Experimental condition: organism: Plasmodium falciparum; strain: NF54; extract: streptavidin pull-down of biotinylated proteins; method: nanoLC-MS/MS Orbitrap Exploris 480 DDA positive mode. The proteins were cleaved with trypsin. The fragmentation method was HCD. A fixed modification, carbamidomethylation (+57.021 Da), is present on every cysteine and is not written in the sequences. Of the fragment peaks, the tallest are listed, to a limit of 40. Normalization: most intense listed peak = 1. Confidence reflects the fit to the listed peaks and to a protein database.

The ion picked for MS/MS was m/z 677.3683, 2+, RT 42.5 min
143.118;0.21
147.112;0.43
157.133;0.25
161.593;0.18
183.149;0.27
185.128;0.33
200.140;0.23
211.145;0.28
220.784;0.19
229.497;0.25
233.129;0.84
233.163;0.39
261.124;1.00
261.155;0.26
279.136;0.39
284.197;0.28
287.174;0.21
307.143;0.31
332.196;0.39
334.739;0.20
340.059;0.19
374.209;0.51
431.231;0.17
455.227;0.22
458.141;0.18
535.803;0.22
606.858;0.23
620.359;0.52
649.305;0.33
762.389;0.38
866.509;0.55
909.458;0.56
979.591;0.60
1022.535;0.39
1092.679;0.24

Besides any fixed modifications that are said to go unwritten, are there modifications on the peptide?
No, there is none to report.

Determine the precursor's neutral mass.
The m/z less the proton mass (1.00728), all multiplied by 2, is 1352.722 Da.

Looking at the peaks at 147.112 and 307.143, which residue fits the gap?
The separation is 160.031, consistent with cysteine (C) with carbamidomethylation at residue mass 160.031.

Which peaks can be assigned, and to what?
147.112 -> y1+, 307.143 -> y2+, 649.305 -> y5+, 762.389 -> y6+, 909.458 -> y7+, 455.227 -> y7++, 1022.535 -> y8+, 185.128 -> b2+, 332.196 -> b3+, 157.133 -> a2+

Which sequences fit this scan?
LAFLFLNDICK (99%)